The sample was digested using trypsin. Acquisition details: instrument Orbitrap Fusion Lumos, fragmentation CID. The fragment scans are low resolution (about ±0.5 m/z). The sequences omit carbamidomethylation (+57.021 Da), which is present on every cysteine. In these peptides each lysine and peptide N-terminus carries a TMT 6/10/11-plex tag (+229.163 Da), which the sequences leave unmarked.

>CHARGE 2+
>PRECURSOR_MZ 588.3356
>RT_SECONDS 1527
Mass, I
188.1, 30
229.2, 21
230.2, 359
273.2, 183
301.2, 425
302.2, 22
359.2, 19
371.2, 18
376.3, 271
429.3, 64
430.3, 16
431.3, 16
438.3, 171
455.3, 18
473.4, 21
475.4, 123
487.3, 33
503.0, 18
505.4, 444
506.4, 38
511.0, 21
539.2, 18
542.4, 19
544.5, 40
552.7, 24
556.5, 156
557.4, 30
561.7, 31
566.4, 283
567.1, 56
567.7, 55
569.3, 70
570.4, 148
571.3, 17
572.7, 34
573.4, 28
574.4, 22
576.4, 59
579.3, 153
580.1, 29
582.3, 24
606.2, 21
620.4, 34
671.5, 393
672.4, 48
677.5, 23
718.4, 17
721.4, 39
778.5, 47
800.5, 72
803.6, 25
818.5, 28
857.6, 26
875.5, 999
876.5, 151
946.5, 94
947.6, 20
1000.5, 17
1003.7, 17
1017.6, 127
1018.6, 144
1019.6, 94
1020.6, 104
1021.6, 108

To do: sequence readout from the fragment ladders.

The neutral mass of the precursor (m/z 588.3356, 2+) is 1174.657 Da.

In the y series, reading runs from the C-terminus and begins at water plus a proton (19.018):
y1 376.3: +357.3 = K(+229.16)
y2 505.4: +129.1 = E
y3 620.4: +115.0 = D
y4 721.4: +101.0 = T
y5 778.5: +57.1 = G
y6 875.5: +97.0 = P
From the last y ion to the intact peptide (MH+): 300.2 = A with the terminal +229.16

b ladder, read from the N-terminal end, beginning with a proton (1.007):
b1 301.2: +300.2 = A with the terminal +229.16
b3 455.3: +154.1 = tentatively G + P, order unknown
b4 556.5: +101.2 = T
b5 671.5: +115.0 = D
b6 800.5: +129.0 = E
Step from the last b ion to MH+ less water: 357.2 = K(+229.16)

Record: peptide APGTDEK, matched; mass 1174.660 Da, calculated.

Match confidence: secure, 99%
Ions assigned: a1 at 273.2; b1 at 301.2; y1 at 376.3; y6++ or b3-NH3 at 438.3; b3 at 455.3; y2-H2O at 487.3; y2 at 505.4; y2 isotope at 506.4; b4 at 556.5; b4 isotope at 557.4; precursor-H2O++ at 579.3; y3 at 620.4; b5 at 671.5; b5 isotope at 672.4; y4 at 721.4; y5 at 778.5; b6 at 800.5; y6-H2O at 857.6; y6 at 875.5; y6 isotope at 876.5